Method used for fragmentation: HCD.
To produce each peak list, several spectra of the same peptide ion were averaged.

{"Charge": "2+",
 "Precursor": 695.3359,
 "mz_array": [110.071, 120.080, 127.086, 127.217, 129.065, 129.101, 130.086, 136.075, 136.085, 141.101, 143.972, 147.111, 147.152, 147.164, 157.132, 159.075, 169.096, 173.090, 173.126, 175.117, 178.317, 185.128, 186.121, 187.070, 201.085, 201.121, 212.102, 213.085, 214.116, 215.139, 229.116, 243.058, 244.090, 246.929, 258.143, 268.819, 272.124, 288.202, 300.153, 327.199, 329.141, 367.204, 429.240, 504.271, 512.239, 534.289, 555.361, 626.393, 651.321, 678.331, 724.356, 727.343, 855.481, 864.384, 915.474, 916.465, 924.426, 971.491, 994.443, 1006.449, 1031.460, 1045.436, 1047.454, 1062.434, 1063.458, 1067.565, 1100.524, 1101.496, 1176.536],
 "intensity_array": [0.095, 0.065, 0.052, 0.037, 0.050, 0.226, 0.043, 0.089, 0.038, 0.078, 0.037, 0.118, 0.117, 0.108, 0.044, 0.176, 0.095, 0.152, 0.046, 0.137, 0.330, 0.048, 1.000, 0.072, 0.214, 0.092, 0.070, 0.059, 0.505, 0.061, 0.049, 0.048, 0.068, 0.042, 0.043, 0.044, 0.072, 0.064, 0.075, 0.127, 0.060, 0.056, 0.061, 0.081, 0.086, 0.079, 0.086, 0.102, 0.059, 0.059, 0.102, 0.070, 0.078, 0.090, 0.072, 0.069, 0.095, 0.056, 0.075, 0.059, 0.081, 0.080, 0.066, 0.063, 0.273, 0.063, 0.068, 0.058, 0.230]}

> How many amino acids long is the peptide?
Its length is 12 residues.

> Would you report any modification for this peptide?
Yes, the peptide carries dioxidation on Y6.

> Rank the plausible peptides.
NVLGSY(diox)GYSEIR, probability 0.99

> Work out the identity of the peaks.
136.08 [Y immonium] | 175.12 [y1] | 186.12 [a2] | 214.12 [b2] | 258.14 [int LGS] | 288.20 [y2] | 327.20 [b3] | 504.27 [y4] | 724.36 [y6] | 1006.45 [y8] | 1045.44 [y9-18] | 1063.46 [y9] | 1176.54 [y10]

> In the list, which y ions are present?
y1, y2, y4, y6, y8, y9 and y10.

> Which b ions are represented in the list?
b2 and b3.